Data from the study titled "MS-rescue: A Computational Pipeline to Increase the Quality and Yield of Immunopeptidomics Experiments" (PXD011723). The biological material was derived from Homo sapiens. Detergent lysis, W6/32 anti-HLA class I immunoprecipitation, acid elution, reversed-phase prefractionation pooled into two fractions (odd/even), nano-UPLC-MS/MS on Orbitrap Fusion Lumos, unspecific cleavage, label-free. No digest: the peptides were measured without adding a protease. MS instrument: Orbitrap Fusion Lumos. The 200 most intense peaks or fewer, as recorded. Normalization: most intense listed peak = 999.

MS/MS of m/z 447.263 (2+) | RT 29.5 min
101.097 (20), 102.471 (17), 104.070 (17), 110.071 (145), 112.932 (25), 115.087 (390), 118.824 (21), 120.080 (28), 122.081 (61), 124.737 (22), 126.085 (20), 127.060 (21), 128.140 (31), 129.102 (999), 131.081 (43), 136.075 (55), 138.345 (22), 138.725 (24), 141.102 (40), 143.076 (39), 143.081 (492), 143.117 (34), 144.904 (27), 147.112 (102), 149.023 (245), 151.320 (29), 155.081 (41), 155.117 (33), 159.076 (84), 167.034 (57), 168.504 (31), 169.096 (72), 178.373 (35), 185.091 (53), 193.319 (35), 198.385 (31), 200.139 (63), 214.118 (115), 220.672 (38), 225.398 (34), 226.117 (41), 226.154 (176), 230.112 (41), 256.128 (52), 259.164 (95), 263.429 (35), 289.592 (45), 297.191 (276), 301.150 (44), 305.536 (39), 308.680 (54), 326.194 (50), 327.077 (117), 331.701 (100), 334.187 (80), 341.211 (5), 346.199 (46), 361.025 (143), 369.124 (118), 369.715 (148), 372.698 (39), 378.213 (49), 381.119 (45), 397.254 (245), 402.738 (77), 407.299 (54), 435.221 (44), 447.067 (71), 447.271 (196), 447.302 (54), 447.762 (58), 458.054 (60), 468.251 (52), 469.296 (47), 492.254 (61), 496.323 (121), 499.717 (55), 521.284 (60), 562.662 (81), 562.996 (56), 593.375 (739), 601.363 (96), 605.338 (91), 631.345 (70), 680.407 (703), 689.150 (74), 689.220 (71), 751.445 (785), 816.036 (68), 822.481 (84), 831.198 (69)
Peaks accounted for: 147.112 y1+ +K, 397.254 y3+ +HL, 496.323 y4+ +V, 593.375 y5+ +P, 297.191 y5++, 680.407 y6+ +S, 751.445 y7+ +A, 822.481 y8+ +A, 143.081 b2+ +AA, 214.118 b3+ +A, 301.150 b4+ +S, 129.102 y1-H2O+, 331.701 y6-H2O++, 402.738 y8-H2O++, 115.087 a2+, 131.081 int(AS-CO), 159.076 int(AS), 185.091 int(SP), 230.112 int(AAS), 256.128 int(ASP), 334.187 int(PVH), 447.271 int(PVHL), 110.071 imm(H)
Peptide call: AAASPVHLK
Reliability: near certain, 99%
Modified residues: none; Molecular formula: C40H68N12O11; Theoretical neutral mass: 892.5131 Da; Share of listed intensity explained: 61%; Protein: B-cell CLL/lymphoma 9 protein (BCL9, O00512); Position in protein: 914-922; Species: Homo sapiens